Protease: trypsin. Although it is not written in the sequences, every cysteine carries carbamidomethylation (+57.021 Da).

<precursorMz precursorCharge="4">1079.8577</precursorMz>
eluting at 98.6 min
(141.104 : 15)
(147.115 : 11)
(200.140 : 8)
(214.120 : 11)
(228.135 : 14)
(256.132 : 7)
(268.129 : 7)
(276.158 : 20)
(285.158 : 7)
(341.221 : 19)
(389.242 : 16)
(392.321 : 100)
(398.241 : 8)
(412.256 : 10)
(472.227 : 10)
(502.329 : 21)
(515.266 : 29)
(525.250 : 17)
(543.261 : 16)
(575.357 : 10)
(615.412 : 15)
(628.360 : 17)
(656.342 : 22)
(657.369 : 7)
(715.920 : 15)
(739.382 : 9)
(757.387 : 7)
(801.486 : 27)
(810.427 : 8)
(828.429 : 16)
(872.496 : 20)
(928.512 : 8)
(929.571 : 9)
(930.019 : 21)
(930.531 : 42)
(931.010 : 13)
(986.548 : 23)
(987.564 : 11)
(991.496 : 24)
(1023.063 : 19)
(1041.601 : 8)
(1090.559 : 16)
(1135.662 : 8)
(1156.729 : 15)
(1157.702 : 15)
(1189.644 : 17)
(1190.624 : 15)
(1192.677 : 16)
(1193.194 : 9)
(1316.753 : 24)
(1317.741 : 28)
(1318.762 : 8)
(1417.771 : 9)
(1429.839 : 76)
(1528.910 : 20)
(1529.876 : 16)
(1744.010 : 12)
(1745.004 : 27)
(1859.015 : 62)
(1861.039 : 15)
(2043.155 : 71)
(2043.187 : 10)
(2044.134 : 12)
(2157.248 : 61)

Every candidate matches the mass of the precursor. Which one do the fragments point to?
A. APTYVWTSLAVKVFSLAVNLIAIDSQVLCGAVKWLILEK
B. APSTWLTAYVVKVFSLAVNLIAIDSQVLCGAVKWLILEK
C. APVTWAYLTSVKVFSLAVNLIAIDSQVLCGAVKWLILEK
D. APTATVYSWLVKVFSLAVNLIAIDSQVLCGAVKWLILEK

Best fit: B

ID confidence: near certain, 99%
Peak annotations: {"141.104": "a2", "147.115": "y1", "214.120": "int(VN)", "228.135": "a3", "256.132": "b3", "276.158": "y2", "285.158": "int(AVN)", "341.221": "int(NLI)", "389.242": "y3", "398.241": "int(LAVN)", "412.256": "int(NLIA)", "472.227": "int(PSTW)", "502.329": "y4", "515.266": "a5", "525.250": "b5-H2O", "543.261": "b5", "615.412": "y5", "656.342": "b6", "739.382": "b7-H2O", "757.387": "b7", "801.486": "y6", "810.427": "b8-H2O", "828.429": "b8", "872.496": "y15++", "929.571": "y7", "930.019": "y16++", "986.548": "y17++", "991.496": "b9", "1090.559": "b10", "1156.729": "y10", "1189.644": "b11", "1316.753": "y11", "1317.741": "b12", "1429.839": "y12", "1528.910": "y13", "1744.010": "y15", "1745.004": "y31++", "1859.015": "y16", "2043.155": "y18"}